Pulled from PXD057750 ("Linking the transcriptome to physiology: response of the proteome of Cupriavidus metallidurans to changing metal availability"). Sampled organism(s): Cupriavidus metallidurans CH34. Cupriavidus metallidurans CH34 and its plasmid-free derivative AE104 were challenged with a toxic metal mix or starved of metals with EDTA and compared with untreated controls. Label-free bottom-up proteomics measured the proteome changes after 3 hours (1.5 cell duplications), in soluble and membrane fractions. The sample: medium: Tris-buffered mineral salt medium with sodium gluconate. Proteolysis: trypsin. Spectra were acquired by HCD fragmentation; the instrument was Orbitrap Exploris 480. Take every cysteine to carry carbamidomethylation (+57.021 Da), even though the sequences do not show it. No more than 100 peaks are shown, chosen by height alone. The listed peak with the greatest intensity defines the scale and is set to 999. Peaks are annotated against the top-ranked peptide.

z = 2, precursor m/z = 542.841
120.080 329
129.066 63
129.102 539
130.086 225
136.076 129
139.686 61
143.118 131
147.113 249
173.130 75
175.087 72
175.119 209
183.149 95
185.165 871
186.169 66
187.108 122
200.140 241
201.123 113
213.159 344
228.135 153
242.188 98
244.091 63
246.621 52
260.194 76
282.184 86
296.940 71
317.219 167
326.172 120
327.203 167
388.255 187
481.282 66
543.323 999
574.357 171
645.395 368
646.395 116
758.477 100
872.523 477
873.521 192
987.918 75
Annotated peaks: 147.113 -> y1+ +K | 260.194 -> y2+ +L | 317.219 -> y3+ +G | 388.255 -> y4+ +A | 574.357 -> y6+ +SV | 645.395 -> y7+ +A | 758.477 -> y8+ +I | 872.523 -> y9+ +N | 213.159 -> b2+ +IV | 327.203 -> b3+ +N | 129.102 -> y1-H2O+ | 130.086 -> y1-NH3+ | 242.188 -> y2-H2O+ | 185.165 -> a2+ | 129.066 -> int(AG) | 187.108 -> int(SV) | 200.140 -> int(NI-CO) | 228.135 -> int(NI) | 186.169 -> a2+ M+1 | 646.395 -> y7+ M+1 | 873.521 -> y9+ M+1
Sequences that fit:
* IVNIASVAGLK | 0.99
Mods: none | Elemental formula: C49H89N13O14 | Calculated monoisotopic mass: 1083.6652 Da | Share of listed intensity explained: 64% | Bond coverage: 8 of 10 | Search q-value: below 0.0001 | Protein: Short-chain dehydrogenase/reductase SDR (Rmet_1147, Q1LP93) | Residues: 151-161 | Organism: Cupriavidus metallidurans | Observed mass: 1083.667 Da | Residues the ladder does not order: I1-V2, S6-V7